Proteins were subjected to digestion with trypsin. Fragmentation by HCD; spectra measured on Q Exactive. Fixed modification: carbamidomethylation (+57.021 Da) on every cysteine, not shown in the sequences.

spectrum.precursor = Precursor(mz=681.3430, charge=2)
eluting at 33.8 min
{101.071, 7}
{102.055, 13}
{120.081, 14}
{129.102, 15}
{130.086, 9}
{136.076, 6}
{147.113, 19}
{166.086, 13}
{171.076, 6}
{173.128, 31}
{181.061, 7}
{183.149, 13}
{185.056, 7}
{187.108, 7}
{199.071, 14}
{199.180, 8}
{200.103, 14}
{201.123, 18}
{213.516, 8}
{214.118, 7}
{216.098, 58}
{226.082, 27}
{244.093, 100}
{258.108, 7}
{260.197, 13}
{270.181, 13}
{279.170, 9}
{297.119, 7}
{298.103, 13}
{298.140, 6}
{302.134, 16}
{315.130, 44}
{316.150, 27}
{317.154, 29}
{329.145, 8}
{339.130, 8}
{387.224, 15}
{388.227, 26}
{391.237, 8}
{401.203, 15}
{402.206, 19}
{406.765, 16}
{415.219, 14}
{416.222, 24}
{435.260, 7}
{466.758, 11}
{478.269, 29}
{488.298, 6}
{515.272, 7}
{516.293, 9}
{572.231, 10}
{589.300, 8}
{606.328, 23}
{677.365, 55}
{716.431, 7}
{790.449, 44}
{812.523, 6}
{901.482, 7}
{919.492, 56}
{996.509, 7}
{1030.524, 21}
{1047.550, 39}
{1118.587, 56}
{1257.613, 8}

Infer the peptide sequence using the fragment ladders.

The uncharged mass of the precursor at m/z 681.3430 (2+) is 1360.671 Da.

Take water plus a proton (19.018) as the start and read the y series from the C-terminus:
y1 147.113: +128.095 = K
y2 260.197: +113.084 = L/I
y3 391.237: +131.040 = M
y4 478.269: +87.032 = S
y5 606.328: +128.059 = Q
y6 677.365: +71.037 = A
y7 790.449: +113.084 = L/I
y8 919.492: +129.043 = E
y9 1047.550: +128.058 = Q
y10 1118.587: +71.037 = A
Taking the last y ion from MH+ leaves 243.09 = maybe D + Q, or E + N, or G + W; order not shown

Take a proton (1.007) as the start and read the b series from the N-terminus:
b2 244.093: +243.086 = maybe D + Q, or E + N, or G + W; order not shown
b3 315.130: +71.037 = A
b5 572.231: +257.101 = maybe A + W, or C(+57.02) + P, or E + Q; order not shown

Combined: [gap 243.086]AQELAQSMLK. These steps give only the mass of each gap. L is written for L/I.

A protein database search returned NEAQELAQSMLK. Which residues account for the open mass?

NE weighs 243.086, for the gap of 243.086.
Peptide mass: 1360.666 Da (calculated).

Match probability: 99%
Peak assignments: 101.071 = Imm-Q, 102.055 = Imm-E, 129.102 = y1-18, 130.086 = y1-17, 147.113 = y1, 200.103 = internal AQ, 216.098 = a2, 226.082 = b2-18, 244.093 = b2, 258.108 = internal QE, 260.197 = y2, 297.119 = b3-18, 298.103 = b3-17, 315.130 = b3, 329.145 = internal EAQ, 391.237 = y3, 478.269 = y4, 515.272 = y9-18^2, 572.231 = b5, 589.300 = y5-17, 606.328 = y5, 677.365 = y6, 790.449 = y7, 901.482 = y8-18, 919.492 = y8, 1030.524 = y9-17, 1047.550 = y9, 1118.587 = y10